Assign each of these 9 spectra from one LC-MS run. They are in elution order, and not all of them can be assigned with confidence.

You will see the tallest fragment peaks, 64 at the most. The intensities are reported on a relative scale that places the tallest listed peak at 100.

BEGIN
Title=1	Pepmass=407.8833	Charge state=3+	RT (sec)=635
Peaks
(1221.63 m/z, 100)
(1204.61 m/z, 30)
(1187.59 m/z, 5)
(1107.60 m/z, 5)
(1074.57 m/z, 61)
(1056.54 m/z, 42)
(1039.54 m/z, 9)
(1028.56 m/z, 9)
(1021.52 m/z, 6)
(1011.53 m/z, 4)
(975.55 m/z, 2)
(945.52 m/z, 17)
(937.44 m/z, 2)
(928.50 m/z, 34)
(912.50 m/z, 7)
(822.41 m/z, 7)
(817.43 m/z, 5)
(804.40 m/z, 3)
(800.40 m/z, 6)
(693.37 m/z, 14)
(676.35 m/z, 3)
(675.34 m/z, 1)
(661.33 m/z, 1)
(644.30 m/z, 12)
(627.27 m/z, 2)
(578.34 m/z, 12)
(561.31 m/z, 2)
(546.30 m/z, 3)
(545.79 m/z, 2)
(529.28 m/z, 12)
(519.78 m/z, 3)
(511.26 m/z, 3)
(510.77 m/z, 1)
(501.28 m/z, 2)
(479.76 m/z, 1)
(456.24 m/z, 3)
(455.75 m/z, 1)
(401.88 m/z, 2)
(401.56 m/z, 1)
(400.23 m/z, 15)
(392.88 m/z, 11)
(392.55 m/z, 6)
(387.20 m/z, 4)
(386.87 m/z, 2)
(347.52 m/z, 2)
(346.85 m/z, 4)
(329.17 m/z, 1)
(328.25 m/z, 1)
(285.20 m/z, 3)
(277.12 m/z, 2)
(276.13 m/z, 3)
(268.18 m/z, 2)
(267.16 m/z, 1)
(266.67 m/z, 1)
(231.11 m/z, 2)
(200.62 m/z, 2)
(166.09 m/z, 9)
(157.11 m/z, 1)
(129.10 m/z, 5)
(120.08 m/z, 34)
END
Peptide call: RKDEDRKQF [secure, 99%]
Peak identities: 166.09 y1 +F, 578.34 y4 +RKQ, 693.37 y5 +D, 822.41 y6 +E, 937.44 y7 +D, 285.20 b2 +RK, 400.23 b3 +D, 200.62 b3^2+, 529.28 b4 +E, 644.30 b5 +D, 800.40 b6 +R, 928.50 b7 +K, 276.13 y2-H2O, 277.12 y2-NH3, 561.31 y4-NH3, 676.35 y5-NH3, 804.40 y6-H2O, 268.18 b2-NH3, 511.26 b4-H2O, 627.27 b5-NH3, 455.75 b7-H2O^2+, 456.24 b7-NH3^2+, 1039.54 b8-NH3, 519.78 b8-H2O^2+, 501.28 a4, 401.88 precursor-H2O^3+, 1221.63 precursor, 120.08 imm F

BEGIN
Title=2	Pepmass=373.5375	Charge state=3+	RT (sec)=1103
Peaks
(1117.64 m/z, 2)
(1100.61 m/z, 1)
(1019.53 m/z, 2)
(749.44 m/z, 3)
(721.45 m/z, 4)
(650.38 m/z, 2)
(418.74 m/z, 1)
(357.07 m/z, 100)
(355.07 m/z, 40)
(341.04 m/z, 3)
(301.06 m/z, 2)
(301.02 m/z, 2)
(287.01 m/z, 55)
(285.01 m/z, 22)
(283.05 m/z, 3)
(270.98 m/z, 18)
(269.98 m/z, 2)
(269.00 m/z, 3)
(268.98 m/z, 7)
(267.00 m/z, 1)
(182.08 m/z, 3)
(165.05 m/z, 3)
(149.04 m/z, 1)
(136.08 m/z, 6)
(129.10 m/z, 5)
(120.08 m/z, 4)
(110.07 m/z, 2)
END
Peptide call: VKDRIHSTY [probable, 90%]
Peak identities: 182.08 y1 +Y, 1019.53 y8, 749.44 b6, 418.74 b7^2+ +S, 721.45 a6, 110.07 imm H, 136.08 imm Y

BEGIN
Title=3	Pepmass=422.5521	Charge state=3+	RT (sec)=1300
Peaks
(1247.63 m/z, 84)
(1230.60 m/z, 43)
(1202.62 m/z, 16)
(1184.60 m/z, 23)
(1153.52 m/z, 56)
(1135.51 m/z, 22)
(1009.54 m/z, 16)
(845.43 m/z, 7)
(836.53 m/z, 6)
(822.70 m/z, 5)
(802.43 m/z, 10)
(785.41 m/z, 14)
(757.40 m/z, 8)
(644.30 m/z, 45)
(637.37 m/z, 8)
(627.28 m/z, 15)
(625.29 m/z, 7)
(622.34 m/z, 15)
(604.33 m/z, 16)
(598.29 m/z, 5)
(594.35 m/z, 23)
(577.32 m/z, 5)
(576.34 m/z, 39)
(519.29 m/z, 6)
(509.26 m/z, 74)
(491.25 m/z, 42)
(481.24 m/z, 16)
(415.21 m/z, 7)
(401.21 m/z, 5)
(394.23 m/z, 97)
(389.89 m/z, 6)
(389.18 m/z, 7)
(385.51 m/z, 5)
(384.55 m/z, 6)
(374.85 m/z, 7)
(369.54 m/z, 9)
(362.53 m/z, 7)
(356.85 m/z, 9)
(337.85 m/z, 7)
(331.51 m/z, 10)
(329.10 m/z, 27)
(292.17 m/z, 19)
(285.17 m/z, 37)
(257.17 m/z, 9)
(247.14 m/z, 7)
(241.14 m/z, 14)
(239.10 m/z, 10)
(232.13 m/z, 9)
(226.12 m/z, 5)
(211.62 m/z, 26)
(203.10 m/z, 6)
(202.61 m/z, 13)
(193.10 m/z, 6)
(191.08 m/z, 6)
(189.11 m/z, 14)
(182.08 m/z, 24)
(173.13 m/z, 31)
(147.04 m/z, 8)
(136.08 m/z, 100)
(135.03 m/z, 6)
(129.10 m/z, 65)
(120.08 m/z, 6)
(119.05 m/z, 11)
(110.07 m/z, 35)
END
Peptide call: RQHSIYKNGY [secure, 99%]
Peak identities: 182.08 y1 +Y, 239.10 y2 +G, 481.24 y4 +KN, 644.30 y5 +Y, 491.25 y8^2+ +HSI, 285.17 b2 +RQ, 211.62 b3^2+ +H, 509.26 b4 +S, 622.34 b5 +I, 785.41 b6 +Y, 627.28 y5-NH3, 202.61 b3-H2O^2+, 203.10 b3-NH3^2+, 604.33 b5-H2O, 1009.54 b8-H2O, 257.17 a2, 394.23 a3, 594.35 a5, 292.17 int. YK, 110.07 imm H, 136.08 imm Y

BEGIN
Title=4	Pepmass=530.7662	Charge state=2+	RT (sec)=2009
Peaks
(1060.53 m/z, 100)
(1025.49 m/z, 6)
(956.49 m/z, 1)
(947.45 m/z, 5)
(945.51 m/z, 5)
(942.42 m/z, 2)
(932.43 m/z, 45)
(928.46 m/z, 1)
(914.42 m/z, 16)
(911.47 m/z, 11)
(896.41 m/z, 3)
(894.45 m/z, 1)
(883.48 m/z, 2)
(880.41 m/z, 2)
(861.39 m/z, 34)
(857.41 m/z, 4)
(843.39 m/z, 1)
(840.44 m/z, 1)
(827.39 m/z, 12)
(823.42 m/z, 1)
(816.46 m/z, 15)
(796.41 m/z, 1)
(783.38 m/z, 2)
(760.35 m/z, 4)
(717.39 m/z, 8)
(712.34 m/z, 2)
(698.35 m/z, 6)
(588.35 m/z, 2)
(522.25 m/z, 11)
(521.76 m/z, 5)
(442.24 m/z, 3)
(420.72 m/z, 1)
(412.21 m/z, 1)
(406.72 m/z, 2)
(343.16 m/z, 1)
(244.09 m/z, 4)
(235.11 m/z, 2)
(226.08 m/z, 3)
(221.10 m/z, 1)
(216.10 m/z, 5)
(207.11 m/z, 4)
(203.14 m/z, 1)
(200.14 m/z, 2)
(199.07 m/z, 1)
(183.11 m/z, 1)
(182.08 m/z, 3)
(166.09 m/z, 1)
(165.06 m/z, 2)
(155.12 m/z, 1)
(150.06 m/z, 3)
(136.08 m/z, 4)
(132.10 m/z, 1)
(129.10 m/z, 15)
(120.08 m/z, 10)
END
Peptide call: KATGRYYAM [secure, 99%]
Peak identities: 150.06 y1 +M, 221.10 y2 +A, 760.35 y6, 861.39 y7 +T, 932.43 y8 +A, 200.14 b2 +KA, 840.44 b7, 420.72 b7^2+, 911.47 b8 +A, 843.39 y7-H2O, 914.42 y8-H2O, 183.11 b2-NH3, 823.42 b7-NH3, 412.21 b7-NH3^2+, 894.45 b8-NH3, 883.48 a8, 521.76 precursor-H2O^2+, 522.25 precursor-NH3^2+, 1060.53 precursor, 136.08 imm Y

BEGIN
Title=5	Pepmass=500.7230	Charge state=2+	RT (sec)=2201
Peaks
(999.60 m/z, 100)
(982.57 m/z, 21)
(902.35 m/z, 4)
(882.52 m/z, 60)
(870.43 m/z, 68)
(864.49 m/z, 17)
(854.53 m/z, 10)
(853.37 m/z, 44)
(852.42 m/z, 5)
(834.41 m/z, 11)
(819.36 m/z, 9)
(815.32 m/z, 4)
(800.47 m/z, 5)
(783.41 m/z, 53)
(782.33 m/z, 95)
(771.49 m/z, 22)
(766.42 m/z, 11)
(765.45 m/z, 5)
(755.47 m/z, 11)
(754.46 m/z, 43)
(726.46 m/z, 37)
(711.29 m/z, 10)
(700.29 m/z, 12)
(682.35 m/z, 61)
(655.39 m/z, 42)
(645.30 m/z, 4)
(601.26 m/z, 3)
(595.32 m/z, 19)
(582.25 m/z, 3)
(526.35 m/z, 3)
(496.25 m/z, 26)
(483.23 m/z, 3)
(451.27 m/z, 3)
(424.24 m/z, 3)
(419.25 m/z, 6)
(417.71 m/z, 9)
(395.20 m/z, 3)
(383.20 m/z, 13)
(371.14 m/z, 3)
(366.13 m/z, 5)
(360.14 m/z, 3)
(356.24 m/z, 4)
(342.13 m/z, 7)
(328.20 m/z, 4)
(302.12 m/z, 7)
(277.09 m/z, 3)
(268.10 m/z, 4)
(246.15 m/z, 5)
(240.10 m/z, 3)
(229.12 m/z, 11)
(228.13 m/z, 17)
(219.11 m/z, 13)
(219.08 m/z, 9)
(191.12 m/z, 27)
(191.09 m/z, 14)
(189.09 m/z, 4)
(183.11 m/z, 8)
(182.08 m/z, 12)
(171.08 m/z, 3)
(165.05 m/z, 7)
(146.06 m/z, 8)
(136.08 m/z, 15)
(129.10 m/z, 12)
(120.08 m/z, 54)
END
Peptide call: FAAERDEY [secure, 99%]
Peak identities: 182.08 y1 +Y, 582.25 y4 +RDE, 711.29 y5 +E, 782.33 y6 +A, 853.37 y7 +A, 219.11 b2 +FA, 819.36 b7, 191.12 a2, 120.08 imm F, 136.08 imm Y

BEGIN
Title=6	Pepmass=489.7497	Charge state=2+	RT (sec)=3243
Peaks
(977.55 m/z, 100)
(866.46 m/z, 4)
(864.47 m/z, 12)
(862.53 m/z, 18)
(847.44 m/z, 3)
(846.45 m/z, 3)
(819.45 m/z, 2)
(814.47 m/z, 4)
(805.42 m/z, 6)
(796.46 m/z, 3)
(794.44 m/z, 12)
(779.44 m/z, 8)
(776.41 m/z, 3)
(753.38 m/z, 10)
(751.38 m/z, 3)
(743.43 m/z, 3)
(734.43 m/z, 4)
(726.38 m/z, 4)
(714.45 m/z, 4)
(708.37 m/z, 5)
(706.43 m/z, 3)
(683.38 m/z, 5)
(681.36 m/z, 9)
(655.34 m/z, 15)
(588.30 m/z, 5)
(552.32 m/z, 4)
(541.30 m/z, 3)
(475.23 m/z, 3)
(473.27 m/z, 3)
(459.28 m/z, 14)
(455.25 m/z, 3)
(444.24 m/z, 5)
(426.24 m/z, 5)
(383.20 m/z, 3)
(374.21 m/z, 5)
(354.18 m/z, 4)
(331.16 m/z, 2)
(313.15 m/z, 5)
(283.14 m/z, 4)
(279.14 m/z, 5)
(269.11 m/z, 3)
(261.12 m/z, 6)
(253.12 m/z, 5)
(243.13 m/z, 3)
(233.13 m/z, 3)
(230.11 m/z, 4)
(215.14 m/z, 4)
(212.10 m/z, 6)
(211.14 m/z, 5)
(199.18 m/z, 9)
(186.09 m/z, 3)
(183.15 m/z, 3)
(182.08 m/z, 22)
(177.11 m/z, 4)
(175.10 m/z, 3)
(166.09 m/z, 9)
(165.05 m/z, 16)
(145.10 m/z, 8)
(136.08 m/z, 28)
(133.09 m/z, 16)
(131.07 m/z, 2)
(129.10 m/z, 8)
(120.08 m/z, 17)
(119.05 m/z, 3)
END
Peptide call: TQTLPNAAY [secure, 99%]
Peak identities: 182.08 y1 +Y, 253.12 y2 +A, 230.11 b2 +TQ, 331.16 b3 +T, 444.24 b4 +L, 541.30 b5 +P, 655.34 b6 +N, 726.38 b7 +A, 212.10 b2-H2O, 313.15 b3-H2O, 426.24 b4-H2O, 708.37 b7-H2O, 283.14 int. PNA, 354.18 int. PNAA, 136.08 imm Y

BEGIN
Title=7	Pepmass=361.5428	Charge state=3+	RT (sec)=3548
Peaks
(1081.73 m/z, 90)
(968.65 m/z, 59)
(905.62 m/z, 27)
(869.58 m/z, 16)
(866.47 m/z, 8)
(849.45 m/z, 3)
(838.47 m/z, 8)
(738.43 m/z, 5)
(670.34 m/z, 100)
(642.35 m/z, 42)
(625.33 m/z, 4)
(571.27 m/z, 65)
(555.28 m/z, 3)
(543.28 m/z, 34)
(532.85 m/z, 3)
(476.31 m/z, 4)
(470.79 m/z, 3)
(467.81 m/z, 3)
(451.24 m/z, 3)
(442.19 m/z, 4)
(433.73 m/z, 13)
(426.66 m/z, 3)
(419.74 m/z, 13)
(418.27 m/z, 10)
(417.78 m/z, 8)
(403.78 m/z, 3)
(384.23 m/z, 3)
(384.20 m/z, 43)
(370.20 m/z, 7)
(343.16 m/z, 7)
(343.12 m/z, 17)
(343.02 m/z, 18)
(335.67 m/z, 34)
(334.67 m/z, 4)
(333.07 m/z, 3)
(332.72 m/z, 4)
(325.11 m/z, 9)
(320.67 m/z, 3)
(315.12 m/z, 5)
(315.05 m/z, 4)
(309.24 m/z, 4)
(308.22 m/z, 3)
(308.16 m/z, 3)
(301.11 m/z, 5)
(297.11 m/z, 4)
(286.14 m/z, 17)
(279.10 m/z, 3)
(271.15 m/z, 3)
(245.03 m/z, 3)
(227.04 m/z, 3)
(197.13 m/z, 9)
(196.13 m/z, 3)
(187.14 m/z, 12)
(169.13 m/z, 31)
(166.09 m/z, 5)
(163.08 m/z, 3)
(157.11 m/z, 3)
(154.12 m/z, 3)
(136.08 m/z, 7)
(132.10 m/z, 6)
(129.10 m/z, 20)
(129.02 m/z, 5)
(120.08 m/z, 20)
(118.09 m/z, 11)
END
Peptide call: NRYHVPVVV [secure, 99%]
Peak identities: 118.09 y1 +V, 271.15 b2 +NR, 571.27 b4 +YH, 286.14 b4^2+, 670.34 b5 +V, 335.67 b5^2+, 384.20 b6^2+ +P, 866.47 b7 +V, 433.73 b7^2+, 543.28 a4, 642.35 a5, 838.47 a7, 136.08 imm Y

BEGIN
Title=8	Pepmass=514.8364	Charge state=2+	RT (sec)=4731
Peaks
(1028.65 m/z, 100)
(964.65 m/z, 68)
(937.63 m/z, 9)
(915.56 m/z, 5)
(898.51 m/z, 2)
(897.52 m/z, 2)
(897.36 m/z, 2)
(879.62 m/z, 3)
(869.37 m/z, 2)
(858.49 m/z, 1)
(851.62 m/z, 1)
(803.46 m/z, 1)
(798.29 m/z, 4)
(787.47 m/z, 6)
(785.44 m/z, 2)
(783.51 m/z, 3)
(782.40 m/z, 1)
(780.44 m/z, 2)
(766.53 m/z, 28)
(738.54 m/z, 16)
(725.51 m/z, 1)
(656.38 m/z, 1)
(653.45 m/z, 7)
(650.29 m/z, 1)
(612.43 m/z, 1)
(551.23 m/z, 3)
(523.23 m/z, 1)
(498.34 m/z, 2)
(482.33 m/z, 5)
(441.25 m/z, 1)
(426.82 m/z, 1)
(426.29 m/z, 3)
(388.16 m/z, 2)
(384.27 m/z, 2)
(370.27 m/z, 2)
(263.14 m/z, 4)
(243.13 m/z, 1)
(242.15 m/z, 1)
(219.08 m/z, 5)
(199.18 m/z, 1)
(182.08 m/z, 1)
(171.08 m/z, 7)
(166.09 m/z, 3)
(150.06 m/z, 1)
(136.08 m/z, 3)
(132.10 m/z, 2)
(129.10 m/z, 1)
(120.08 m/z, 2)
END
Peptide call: RKILAAIIM [uncertain, 60%]; or VKRGVLLML [outside chance, 10%]
Peak identities under the best match: 150.06 y1 +M, 263.14 y2 +I, 653.45 b6, 766.53 b7 +I, 879.62 b8 +I, 738.54 a7, 851.62 a8

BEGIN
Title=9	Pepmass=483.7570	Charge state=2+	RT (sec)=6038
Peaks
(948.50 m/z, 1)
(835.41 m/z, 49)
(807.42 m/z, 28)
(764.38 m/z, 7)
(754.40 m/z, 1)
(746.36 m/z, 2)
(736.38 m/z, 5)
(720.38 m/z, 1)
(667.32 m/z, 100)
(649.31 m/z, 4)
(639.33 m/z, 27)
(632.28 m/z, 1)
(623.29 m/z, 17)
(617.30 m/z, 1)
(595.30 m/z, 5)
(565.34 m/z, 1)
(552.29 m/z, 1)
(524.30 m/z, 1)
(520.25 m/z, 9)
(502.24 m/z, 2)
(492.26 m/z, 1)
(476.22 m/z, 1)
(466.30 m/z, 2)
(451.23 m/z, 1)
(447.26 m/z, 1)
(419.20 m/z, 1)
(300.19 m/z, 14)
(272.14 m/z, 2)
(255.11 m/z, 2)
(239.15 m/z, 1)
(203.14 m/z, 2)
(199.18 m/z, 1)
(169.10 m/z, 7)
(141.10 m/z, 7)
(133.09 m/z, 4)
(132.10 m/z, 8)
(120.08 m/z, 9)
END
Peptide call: DRFTFPAL [secure, 99%]
Peak identities: 132.10 y1 +L, 203.14 y2 +A, 300.19 y3 +P, 447.26 y4 +F, 272.14 b2 +DR, 419.20 b3 +F, 520.25 b4 +T, 667.32 b5 +F, 835.41 b7 +PA, 255.11 b2-NH3, 502.24 b4-H2O, 649.31 b5-H2O, 746.36 b6-H2O, 492.26 a4, 639.33 a5, 807.42 a7, 141.10 int. PA-CO, 169.10 int. PA, 552.29 int. RFTF, 120.08 imm F

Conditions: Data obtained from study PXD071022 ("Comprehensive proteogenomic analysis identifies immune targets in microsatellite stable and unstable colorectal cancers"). The sample was prepared from Homo sapiens. Sample details: material: primary tumor tissue (colon); clinical group: colorectal adenocarcinoma; extract: HLA class I peptides (W6/32 immunoprecipitation). Data were acquired on peptides that had not been treated with a protease. Spectra were acquired on Orbitrap Ascend.